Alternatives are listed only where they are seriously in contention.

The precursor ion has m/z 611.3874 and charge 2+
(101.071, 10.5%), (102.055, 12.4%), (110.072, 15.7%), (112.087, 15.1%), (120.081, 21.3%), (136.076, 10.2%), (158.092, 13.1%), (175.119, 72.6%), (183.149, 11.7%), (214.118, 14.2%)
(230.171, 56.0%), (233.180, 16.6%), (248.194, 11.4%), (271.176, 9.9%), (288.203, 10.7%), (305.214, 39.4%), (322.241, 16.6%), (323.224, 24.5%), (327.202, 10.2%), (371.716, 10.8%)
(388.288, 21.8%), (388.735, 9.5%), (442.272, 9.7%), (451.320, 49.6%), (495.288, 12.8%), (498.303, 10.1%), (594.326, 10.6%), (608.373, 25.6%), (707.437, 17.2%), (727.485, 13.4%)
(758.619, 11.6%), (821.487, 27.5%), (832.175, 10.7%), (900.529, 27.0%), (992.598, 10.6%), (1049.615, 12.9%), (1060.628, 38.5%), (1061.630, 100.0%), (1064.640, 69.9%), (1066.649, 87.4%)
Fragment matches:
- 112.087: imm R-NH3
- 158.092: y1-NH3
- 175.119: y1
- 271.176: y2-NH3
- 288.203: y2
- 305.214: cleaved tag
- 327.202: internal IVN
- 495.288: b1
- 498.303: y4-NH3
- 608.373: b2
- 707.437: b3
- 727.485: y6
- 821.487: b4
Peptide candidates:
1) (+304.21)-W(+3.99)IVNLIR (confidence 90%)
Calculated monoisotopic mass: 1220.7566 Da
Bonds covered: 6 of 6
Protein: Eukaryotic translation initiation factor 3 subunit E (EIF3E, P60228)
Location: 370-376
Order not shown by the fragments: none

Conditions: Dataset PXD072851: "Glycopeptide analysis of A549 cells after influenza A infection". Recorded for this sample: organism: Homo sapiens; influenza A virus; strain: A549; material: cells; fraction: F14. The proteins underwent trypsin digestion. These are HCD spectra.